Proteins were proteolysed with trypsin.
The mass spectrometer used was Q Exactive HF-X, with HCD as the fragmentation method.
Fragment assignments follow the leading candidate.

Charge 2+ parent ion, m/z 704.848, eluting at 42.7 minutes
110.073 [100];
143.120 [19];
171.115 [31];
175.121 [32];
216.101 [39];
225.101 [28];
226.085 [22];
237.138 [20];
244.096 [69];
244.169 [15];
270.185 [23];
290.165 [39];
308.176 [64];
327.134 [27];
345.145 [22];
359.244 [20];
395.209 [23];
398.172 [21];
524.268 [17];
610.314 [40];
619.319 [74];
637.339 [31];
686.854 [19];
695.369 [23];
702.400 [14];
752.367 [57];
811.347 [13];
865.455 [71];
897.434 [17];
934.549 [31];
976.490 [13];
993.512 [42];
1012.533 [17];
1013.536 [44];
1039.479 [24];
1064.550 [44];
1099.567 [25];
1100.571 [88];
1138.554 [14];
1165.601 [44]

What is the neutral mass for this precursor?
A neutral mass of 1407.681 Da follows from (m/z − 1.00728) × 2.

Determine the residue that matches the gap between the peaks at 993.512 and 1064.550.
Between the peaks lies a gap of 71.038, matching alanine (A), for which the residue mass is 71.037.

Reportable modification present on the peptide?
The answer is no.

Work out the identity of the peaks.
| m/z | ion |
|---|---|
| 175.121 | y1 +R |
| 359.244 | y3 +LA |
| 637.339 | y5 +YD |
| 752.367 | y6 +D |
| 865.455 | y7 +I |
| 993.512 | y8 +Q |
| 1064.550 | y9 +A |
| 1165.601 | y10 +T |
| 244.096 | b2 +NE |
| 345.145 | b3 +T |
| 976.490 | y8-17 |
| 524.268 | y9-17^2 |
| 226.085 | b2-18 |
| 327.134 | b3-18 |
| 398.172 | b4-18 |
| 216.101 | a2 |

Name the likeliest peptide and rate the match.
1) NETAQIDYDLAR	confident, 99%
Likely also present: GIHSFYNLSAAAR [z=2] - b2 171.115, b3 308.176, b4 395.209, y7 702.400, y9 1012.533, y10 1099.567